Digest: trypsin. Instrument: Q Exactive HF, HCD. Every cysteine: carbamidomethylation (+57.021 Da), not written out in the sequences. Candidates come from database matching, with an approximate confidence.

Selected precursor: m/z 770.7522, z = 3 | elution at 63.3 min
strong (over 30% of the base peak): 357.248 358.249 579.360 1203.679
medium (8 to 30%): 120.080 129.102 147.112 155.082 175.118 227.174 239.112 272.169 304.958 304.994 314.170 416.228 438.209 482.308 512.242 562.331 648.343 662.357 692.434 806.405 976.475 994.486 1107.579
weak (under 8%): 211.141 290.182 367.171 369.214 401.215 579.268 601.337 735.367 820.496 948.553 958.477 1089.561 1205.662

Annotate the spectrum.
155.082 internal PG
175.118 y1
211.141 internal PI
239.112 b2
272.169 y2
290.182 y5++
367.171 b3
369.214 internal APIS
438.209 b4
482.308 y4
512.242 internal PGTGAQ
562.331 y5-NH3
579.360 y5
648.343 b6
692.434 y6
735.367 b7
806.405 b8
820.496 y7
948.553 y9
976.475 b10-H2O
994.486 b10
1089.561 b11-H2O
1107.579 b11
1203.679 y12

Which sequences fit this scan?
THQAPISASTLPGTGAQLPPLPR - high, 99%

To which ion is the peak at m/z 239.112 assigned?
Identity of m/z 239.112: b2 - the first 2 residues (TH), charge 1+.

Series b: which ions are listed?
b2, b3, b4, b6, b7, b8, b10 and b11.

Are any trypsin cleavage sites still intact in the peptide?
No, none.